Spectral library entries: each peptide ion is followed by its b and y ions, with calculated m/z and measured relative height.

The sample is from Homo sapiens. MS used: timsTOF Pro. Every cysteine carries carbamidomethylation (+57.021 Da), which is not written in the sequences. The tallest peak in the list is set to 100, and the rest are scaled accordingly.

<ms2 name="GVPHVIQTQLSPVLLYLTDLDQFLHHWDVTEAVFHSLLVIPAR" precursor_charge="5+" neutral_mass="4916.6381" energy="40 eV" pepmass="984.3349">
<mass_to_charge>343.209 391.209 456.293 480.767 490.277 503.314 537.309 555.361 580.825 603.361 629.351 661.901 668.445 678.885 731.420 735.427 781.529 791.969 832.468 868.561 873.501 883.994 930.043 960.526 977.033 980.567 1005.620 1073.610 1094.622 1160.642 1251.757 1469.848</mass_to_charge>
<RelativeIntensity>26 28 19 58 28 8 100 14 68 26 40 41 80 59 4 45 40 36 26 34 24 21 31 37 15 21 14 16 18 32 8 16</RelativeIntensity>
<ion>"y3" "b4" "y4" "b9(2+)" "b5" "y9(2+)" "b10(2+)" "y5" "b11(2+)" "b6" "b12(2+)" "y12(2+)" "y6" "b13(2+)" "b7" "b14(2+)" "y7" "b15(2+)" "b8" "y8" "b16(2+)" "y16(2+)" "b17(2+)" "b9" "y17(2+)" "b18(2+)" "y9" "b10" "b20(2+)" "b11" "y11" "b14"</ion>
</ms2>

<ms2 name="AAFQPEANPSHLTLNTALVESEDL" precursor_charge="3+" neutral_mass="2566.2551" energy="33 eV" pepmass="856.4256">
<mass_to_charge>247.129 463.203 592.246 644.304 682.833 691.314 739.375 846.921 882.439 988.515 1053.037 1075.534 1203.610</mass_to_charge>
<RelativeIntensity>100 46 83 32 41 15 57 56 44 28 48 36 18</RelativeIntensity>
<ion>"y2" "y4" "y5" "b6" "b13(2+)" "y6" "b14(2+)" "b16(2+)" "b17(2+)" "b19(2+)" "b20(2+)" "y20(2+)" "y11"</ion>
</ms2>

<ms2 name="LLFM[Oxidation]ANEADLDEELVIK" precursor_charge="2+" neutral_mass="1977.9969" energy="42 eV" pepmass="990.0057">
<mass_to_charge>260.197 374.244 521.279 592.316 706.359 730.435 835.402 845.461 958.546 1073.573 1144.610 1273.652 1387.695</mass_to_charge>
<RelativeIntensity>100 89 51 64 49 78 50 36 60 65 23 69 65</RelativeIntensity>
<ion>"y2" "b3" "b4" "b5" "b6" "y6" "b7" "y7" "y8" "y9" "y10" "y11" "y12"</ion>
</ms2>

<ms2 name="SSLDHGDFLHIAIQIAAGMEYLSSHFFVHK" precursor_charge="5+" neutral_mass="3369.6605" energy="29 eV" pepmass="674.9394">
<mass_to_charge>284.172 555.254 632.827 647.315 677.377 697.349 703.857 767.886 791.380 814.436 824.428 826.898 859.947 862.417 972.442 988.500 1101.584 1109.501</mass_to_charge>
<RelativeIntensity>100 62 55 56 39 62 46 52 78 42 64 64 75 37 18 47 38 11</RelativeIntensity>
<ion>"y2" "b10(2+)" "y10(2+)" "b12(2+)" "y5" "y11(2+)" "b13(2+)" "b14(2+)" "y13(2+)" "y6" "b15(2+)" "y14(2+)" "b16(2+)" "y15(2+)" "b9" "y8" "y9" "b10"</ion>
</ms2>

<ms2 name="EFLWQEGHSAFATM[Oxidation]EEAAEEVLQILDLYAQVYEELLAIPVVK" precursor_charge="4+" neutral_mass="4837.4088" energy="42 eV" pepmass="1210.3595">
<mass_to_charge>390.202 442.302 626.424 739.508 981.634</mass_to_charge>
<RelativeIntensity>23 100 62 55 66</RelativeIntensity>
<ion>"b3" "y4" "y6" "y7" "y9"</ion>
</ms2>

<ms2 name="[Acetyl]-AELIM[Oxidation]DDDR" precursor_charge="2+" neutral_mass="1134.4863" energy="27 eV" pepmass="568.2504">
<mass_to_charge>290.146 405.173 520.200 667.235 893.403 1022.446</mass_to_charge>
<RelativeIntensity>100 58 54 65 67 19</RelativeIntensity>
<ion>"y2" "y3" "y4" "y5" "y7" "y8"</ion>
</ms2>